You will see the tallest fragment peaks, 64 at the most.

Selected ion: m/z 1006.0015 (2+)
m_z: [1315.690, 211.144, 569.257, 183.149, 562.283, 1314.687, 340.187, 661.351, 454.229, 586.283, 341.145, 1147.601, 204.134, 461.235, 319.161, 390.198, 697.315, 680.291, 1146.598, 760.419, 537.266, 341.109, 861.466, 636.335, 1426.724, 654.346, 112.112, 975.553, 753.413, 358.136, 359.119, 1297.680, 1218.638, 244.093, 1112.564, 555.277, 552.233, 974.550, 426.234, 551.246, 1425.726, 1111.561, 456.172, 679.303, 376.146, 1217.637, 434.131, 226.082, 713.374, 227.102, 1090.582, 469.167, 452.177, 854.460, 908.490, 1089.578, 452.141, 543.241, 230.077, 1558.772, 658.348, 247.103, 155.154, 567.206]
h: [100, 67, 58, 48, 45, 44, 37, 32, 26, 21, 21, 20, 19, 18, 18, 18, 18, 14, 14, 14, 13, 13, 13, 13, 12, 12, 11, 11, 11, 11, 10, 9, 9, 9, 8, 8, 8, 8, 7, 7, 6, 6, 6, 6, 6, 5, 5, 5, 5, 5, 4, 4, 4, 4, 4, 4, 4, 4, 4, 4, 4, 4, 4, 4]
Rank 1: (+26.02)-LAENDQPAGDLTVVTAADGK (prob. 85%)
Monoisotopic mass: 2009.9906 Da; Precursor error: -1.1 ppm; Matched intensity: 67%; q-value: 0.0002; Protein match: Lipocalin-like domain-containing protein (CUB97_06975, A0A2M8M9W2); Residues: 60-79; Measured neutral mass: 2009.988 Da; Order not shown by the fragments: L1-A2, G19-K20
Fragment annotation:
112.11	a1
183.15	a2
204.13	y2
211.14	b2
226.08	internal-EN-18
230.08	internal-ND
244.09	internal-EN
319.16	y3
340.19	b3
341.11	internal-END-18
341.15	internal-DQP
358.14	internal-NDQ
359.12	internal-END
390.20	y4
426.23	a4
454.23	b4
461.24	y5
551.25	b5-18
552.23	b5-17
555.28	internal-PAGDLT
562.28	y6
569.26	b5
661.35	y7
679.30	b6-18
680.29	b6-17
697.32	b6
760.42	y8
861.47	y9
974.55	y10
1089.58	y11
1090.58	y11 13C
1146.60	y12
1217.64	y13
1314.69	y14
1425.73	y15-17

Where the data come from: organism=Prevotella intermedia ATCC 25611 = DSM 20706. Sample details: strain: ATCC 25611; medium: brain-heart infusion and tryptic soy broth with hemin, vitamin K and cysteine; time: 24 h growth. Enzyme: trypsin. Which instrument and fragmentation? Orbitrap Fusion Lumos and HCD.